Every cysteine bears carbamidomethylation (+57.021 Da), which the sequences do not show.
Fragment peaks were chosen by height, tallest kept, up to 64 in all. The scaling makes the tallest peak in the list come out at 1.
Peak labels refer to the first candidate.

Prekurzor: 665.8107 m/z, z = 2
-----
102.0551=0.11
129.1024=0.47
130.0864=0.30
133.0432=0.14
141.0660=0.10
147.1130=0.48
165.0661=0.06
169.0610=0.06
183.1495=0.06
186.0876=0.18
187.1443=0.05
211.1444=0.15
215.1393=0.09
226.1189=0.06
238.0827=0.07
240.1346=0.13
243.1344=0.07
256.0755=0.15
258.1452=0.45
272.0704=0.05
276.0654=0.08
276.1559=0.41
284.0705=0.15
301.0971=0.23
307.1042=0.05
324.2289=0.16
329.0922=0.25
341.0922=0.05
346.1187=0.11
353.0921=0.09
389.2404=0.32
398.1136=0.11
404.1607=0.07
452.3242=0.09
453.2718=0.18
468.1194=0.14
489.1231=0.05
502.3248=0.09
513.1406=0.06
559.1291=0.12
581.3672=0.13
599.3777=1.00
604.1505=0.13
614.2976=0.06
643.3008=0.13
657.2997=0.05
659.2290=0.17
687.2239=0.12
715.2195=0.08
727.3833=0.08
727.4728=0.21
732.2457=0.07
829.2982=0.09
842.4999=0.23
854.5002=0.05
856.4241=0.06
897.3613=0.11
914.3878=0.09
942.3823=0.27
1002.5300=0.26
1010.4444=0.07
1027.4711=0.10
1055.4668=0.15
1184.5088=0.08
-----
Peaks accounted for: no assignments
Shortlist: unidentified
Observed mass: 1329.607 Da

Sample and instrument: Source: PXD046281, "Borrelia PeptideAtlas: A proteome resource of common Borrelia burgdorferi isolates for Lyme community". The origin of the sample is Borreliella burgdorferi. Sample details: run type: fraction series; strain: B31-5A4; extract: total proteome, high pH reversed-phase fractionation; fraction: fraction 6.